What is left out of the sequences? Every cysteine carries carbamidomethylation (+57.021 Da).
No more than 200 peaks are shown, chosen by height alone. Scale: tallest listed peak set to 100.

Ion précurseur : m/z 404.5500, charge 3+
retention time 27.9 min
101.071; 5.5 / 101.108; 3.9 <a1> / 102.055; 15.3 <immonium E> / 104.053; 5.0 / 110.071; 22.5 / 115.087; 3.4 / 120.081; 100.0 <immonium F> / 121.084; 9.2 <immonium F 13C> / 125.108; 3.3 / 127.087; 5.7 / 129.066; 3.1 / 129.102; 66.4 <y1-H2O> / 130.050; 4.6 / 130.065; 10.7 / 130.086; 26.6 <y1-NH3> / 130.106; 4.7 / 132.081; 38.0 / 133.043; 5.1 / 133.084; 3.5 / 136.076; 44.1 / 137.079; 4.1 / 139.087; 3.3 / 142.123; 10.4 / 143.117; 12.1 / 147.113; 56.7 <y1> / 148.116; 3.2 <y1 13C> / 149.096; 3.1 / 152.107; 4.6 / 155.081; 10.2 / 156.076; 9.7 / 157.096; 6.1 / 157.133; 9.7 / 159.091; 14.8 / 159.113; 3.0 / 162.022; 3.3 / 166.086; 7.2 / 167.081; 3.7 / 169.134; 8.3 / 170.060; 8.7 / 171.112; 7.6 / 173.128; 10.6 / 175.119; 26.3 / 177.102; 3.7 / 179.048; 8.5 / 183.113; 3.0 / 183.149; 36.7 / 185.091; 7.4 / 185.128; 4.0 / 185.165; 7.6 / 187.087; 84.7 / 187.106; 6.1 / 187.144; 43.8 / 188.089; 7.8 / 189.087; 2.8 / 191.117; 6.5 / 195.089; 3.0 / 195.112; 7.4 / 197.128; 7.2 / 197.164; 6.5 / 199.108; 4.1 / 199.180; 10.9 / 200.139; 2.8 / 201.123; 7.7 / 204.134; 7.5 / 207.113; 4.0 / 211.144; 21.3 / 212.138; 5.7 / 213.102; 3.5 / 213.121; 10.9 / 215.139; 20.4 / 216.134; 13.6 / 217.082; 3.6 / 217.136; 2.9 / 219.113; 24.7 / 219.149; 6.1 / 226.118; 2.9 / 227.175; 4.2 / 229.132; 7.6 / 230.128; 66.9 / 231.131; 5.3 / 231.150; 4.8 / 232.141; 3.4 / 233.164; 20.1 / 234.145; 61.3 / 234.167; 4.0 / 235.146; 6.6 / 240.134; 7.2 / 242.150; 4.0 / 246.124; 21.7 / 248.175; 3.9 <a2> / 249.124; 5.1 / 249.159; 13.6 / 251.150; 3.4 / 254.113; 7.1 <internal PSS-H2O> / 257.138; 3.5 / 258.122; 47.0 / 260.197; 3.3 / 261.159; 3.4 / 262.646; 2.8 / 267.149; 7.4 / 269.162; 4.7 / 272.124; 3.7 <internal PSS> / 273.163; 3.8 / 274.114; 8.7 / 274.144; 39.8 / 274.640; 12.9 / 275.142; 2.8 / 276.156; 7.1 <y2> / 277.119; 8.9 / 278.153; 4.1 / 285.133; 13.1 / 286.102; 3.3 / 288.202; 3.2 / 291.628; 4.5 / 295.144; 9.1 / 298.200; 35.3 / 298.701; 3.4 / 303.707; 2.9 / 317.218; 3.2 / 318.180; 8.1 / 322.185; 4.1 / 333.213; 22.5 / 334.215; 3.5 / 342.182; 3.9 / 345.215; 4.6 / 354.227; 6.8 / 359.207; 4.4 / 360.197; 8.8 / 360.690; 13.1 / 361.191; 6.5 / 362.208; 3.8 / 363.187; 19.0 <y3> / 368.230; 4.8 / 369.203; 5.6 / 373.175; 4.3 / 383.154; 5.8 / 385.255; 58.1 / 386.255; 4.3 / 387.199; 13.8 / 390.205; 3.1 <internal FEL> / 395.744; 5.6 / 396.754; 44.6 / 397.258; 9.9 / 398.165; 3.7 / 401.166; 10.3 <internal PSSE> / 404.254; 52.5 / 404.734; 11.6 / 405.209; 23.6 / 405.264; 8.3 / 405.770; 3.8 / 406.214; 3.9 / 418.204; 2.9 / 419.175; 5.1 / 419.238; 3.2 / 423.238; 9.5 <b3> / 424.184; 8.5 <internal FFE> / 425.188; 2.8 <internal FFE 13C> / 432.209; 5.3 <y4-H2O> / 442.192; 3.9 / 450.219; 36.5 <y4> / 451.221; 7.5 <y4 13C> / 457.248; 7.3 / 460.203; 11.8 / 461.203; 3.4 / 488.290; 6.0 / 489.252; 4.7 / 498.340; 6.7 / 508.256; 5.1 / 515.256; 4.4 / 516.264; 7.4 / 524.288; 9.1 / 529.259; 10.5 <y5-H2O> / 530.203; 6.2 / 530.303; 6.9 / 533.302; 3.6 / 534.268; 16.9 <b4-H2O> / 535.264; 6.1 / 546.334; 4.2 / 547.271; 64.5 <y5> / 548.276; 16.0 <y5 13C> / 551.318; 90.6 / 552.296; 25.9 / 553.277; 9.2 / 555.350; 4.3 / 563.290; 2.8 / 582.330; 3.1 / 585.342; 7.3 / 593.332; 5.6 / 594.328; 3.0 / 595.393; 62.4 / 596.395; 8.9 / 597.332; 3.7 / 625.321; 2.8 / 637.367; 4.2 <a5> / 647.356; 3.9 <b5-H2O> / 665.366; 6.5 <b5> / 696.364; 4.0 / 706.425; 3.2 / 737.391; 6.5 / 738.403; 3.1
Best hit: KFFELPSSEK
Confidence: confident
Modifications: none | Molecular formula: C57H86N12O17 | Theoretical neutral mass: 1210.6234 Da | Intensity explained: 22% | Bond coverage: 6 of 9

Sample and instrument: The analysed material came from Arabidopsis thaliana. Sample details: material: anthers; time: flower stage 12-15; genotype: wild type; extract: anti-FLAG immunoprecipitation. Proteolysis: trypsin. The instrument in this experiment was LTQ; ions were fragmented by HCD.